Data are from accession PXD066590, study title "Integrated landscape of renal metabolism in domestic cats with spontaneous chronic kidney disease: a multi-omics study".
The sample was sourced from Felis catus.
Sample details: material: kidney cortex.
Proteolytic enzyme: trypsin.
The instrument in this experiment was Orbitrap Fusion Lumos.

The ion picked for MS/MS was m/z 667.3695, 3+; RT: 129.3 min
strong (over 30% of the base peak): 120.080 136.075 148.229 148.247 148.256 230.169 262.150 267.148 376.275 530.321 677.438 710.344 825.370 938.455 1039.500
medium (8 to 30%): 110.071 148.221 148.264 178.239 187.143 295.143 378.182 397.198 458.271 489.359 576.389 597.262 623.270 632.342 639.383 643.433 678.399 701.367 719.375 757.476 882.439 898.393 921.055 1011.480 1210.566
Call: [TMT6plex]-DSISSYEAQITSLK[TMT6plex], almost certain, 99%
PTMs: a TMT 6/10/11-plex tag on the N-terminus and a TMT 6/10/11-plex tag on K14 | Chemical formula: C82[13C]8H148N18[15N]2O30 | Theoretical neutral mass: 1999.0879 Da | Precursor error: -0.6 ppm | Matched intensity: 29% | Cleavages seen: 9 of 13 | Protein match: Rab GTPase-binding effector protein 2 (RABEP2, A0ABI7Z842) | Protein positions: 91-104 | Neutral mass: 1999.087 Da | Residues the ladder does not order: D1-S4, A8-Q9
Marked peaks: imm(Y) at 136.075; intact tag at 230.169; y1 at 376.275; y2 at 489.359; y3 at 576.389; b4 at 632.342; y4 at 677.438; b5-H2O at 701.367; b5 at 719.375; b6 at 882.439; b7 at 1011.480; b9 at 1210.566